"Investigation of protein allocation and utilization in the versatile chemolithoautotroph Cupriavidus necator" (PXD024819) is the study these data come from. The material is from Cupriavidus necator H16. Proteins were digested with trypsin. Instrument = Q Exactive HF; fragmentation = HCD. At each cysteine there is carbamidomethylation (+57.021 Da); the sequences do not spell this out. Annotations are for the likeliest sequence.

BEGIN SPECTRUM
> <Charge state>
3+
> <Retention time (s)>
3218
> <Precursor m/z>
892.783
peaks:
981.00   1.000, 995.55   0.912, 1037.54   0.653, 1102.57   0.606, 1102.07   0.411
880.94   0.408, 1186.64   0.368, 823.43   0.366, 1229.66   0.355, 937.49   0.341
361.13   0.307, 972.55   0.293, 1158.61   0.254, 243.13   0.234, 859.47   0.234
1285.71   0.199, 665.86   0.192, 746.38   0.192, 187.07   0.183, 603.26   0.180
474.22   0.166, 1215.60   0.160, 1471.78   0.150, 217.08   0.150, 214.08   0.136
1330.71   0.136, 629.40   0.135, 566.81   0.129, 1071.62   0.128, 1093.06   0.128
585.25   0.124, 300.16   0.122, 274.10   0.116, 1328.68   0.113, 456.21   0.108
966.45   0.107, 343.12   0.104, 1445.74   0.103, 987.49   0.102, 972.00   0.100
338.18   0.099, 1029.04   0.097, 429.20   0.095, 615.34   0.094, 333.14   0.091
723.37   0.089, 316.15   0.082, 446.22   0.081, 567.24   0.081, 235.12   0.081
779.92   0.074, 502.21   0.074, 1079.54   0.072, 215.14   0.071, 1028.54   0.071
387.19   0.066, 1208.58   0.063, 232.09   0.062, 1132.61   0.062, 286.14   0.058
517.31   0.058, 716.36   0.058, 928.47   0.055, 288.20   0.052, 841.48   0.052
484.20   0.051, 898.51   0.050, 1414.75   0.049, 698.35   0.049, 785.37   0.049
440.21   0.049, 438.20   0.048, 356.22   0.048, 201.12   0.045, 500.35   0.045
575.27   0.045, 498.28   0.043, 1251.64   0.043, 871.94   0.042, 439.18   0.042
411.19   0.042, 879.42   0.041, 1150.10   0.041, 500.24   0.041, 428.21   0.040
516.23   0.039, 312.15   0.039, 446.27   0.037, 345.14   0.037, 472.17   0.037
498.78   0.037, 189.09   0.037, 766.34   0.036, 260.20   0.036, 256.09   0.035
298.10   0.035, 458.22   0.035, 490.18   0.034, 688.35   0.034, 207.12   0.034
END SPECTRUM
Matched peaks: {"288.20": "y2 +IR", "500.35": "y4 +VL", "629.40": "y5 +E", "841.48": "y7 +PD", "898.51": "y8 +G", "995.55": "y9 +P", "498.28": "y9^2", "1132.61": "y10 +H", "566.81": "y10^2", "1229.66": "y11 +P", "615.34": "y11^2", "1330.71": "y12 +T", "665.86": "y12^2", "1445.74": "y13 +D", "723.37": "y13^2", "779.92": "y14^2 +I", "823.43": "y15^2 +S", "880.94": "y16^2 +D", "937.49": "y17^2 +L", "981.00": "y18^2 +S", "1037.54": "y19^2 +L", "1102.07": "y20^2 +E", "1158.61": "y21^2 +L", "232.09": "b3 +SSG", "361.13": "b4 +E", "474.22": "b5 +L", "603.26": "b6 +E", "871.94": "y16-H2O^2", "928.47": "y17-H2O^2", "972.00": "y18-H2O^2", "1028.54": "y19-H2O^2", "1029.04": "y19-NH3^2", "1093.06": "y20-H2O^2", "1150.10": "y21-NH3^2", "214.08": "b3-H2O", "343.12": "b4-H2O", "456.21": "b5-H2O", "585.25": "b6-H2O", "785.37": "b8-H2O", "333.14": "a4", "446.22": "a5", "575.27": "a6", "187.07": "internal-GE", "189.09": "internal-DT-CO", "201.12": "internal-LS", "207.12": "internal-PH-CO", "215.14": "internal-EL-CO", "217.08": "internal-DT", "235.12": "internal-PH", "243.13": "internal-EL", "256.09": "internal-SGE-H2O", "274.10": "internal-SGE", "300.16": "internal-GEL", "316.15": "internal-SLD", "356.22": "internal-LEL", "387.19": "internal-SGEL", "429.20": "internal-GELE", "1102.57": "y20^2 M+1"}
Assignment: SSGELELSLDSIDTPHPGPDEVLIR
P(correct): 99%
Formula: C115H186N30O43
Explained intensity: 74%
Backbone bonds with an ion: 19 of 24
Precursor neutral mass: 2675.327 Da
Residues the ladder does not order: S1-G3, P19-D20, V22-L23, I24-R25